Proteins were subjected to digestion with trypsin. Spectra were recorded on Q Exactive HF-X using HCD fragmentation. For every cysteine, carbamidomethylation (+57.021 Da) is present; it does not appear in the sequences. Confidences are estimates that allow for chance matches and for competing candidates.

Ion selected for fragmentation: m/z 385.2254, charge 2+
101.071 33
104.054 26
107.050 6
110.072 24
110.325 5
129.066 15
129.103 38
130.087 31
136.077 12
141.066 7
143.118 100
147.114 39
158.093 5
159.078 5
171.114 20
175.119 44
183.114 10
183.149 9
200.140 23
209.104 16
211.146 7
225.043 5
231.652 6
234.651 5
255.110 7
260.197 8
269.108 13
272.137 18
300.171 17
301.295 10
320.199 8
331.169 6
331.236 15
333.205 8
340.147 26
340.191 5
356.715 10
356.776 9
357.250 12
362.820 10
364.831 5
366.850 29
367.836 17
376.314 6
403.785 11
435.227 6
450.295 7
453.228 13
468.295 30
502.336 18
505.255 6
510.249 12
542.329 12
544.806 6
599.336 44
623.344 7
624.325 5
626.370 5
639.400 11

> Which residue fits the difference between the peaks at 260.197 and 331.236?
gap=71.039; residue=alanine (A); residue mass=71.037

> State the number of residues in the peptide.
Peptide length = 7 residues.

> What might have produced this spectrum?
1) GLMHALK (0.98)

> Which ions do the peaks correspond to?
143.118,a2
599.336,y5
147.114,y1
129.103,y1-H2O
130.087,y1-NH3
468.295,y4
340.147,int(MHA)
104.054,imm(M)
110.072,imm(H)
171.114,b2
300.171,y5(2+)
209.104,int(HA)
331.236,y3
269.108,int(MH)
453.228,int(LMHA)
510.249,b5
356.715,y6(2+)
260.197,y2
234.651,y4(2+)

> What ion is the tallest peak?
The ion a2 accounts for m/z 143.118: the first 2 residues (GL), charge 1+, minus CO.